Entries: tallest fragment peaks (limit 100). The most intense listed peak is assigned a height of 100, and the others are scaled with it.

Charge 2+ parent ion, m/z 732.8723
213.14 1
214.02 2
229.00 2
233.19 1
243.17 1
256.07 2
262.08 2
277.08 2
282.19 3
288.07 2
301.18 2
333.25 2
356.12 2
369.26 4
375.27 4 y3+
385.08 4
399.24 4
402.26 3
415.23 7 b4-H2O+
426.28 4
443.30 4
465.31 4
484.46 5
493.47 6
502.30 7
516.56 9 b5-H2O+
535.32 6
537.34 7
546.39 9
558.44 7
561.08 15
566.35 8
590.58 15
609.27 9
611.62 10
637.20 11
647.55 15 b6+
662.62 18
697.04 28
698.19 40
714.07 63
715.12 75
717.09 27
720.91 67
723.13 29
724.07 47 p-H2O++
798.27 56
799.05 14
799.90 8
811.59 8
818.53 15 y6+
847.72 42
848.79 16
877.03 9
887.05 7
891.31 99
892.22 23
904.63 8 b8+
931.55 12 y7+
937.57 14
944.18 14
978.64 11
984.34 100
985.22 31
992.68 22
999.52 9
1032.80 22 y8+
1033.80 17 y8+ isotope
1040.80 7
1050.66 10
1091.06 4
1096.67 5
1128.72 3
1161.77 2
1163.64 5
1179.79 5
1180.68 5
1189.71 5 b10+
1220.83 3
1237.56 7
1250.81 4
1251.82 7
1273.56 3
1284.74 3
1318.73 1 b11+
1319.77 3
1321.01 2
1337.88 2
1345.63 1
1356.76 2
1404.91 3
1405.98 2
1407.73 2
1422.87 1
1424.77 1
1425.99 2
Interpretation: VGFETLQEWVEK [strong, 90%]
Formula: C68H101N15O21
Matched intensity: 13%
Neutral mass: 1463.730 Da

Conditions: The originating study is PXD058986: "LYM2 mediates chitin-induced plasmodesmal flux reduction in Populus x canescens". Species of origin: Populus tremula x Populus alba. Recorded for this sample: strain: INRA 717-1B4; material: leaf; extract: chitin bead affinity pull-down, SDS-PAGE gel slice in-gel tryptic digest. Protease for the digest: trypsin. Acquisition instrument: LTQ Orbitrap Velos. Fragment masses are of low resolution, good to about 0.5 m/z.